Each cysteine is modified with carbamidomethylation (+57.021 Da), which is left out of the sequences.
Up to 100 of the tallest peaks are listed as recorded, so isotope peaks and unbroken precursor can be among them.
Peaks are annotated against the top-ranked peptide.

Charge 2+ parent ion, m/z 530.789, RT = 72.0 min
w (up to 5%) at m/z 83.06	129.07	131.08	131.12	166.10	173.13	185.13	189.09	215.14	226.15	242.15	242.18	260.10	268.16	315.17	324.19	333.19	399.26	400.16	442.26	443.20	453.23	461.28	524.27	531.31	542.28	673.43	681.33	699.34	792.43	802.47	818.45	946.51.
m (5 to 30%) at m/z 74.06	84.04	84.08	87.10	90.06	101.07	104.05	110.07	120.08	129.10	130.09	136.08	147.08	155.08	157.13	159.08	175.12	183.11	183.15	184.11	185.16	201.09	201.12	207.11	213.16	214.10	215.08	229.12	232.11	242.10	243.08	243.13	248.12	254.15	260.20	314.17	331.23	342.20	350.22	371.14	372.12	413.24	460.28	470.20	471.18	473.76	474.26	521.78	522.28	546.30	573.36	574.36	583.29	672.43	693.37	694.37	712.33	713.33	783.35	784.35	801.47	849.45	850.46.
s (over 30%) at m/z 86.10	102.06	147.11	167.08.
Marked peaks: 84.04: imm E-H2O, 84.08: imm K-NH3, 86.10: imm L/I, 87.10: imm L/I M+1, 101.07: a(1), 102.06: imm E, 104.05: imm M, 129.10: y(1)-H2O, 130.09: y(1)-NH3, 147.11: y(1), 157.13: AI-CO internal, 185.13: AI internal, 185.16: VL-CO internal, 201.09: EA internal, 201.12: EV-CO internal, 213.16: VL internal, 215.14: LE-CO internal, 229.12: EV internal, 232.11: a(2), 242.10: b(2)-H2O, 242.18: y(2)-H2O, 243.08: b(2)-NH3, 243.13: LE internal, 260.10: b(2), 260.20: y(2), 314.17: LEA internal, 315.17: LEA internal M+1, 324.19: EVL-H2O internal, 331.23: y(3), 342.20: EVL internal, 371.14: b(3)-H2O, 372.12: b(3)-NH3, 413.24: VLEA internal, 442.26: y(4)-H2O, 460.28: y(4), 461.28: y(4) M+1, 470.20: b(4)-H2O, 521.78: p-H2O^2, 522.28: p-H2O^2 M+1, 573.36: y(5), 574.36: y(5) M+1, 583.29: b(5)-H2O, 672.43: y(6), 673.43: y(6) M+1, 712.33: b(6)-H2O, 713.33: b(6)-H2O M+1, 801.47: y(7)
Putative peptide: QMEVLEAIK, 0.99
Modified residues: none | Molecular formula: C46H81N11O15S | Theoretical neutral mass: 1059.5634 Da

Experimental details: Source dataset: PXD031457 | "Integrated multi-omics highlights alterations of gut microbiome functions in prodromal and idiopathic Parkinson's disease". Conditions of this sample: organism: human gut metagenome; material: feces. Proteins were subjected to digestion with trypsin. MS instrument: Q Exactive HF.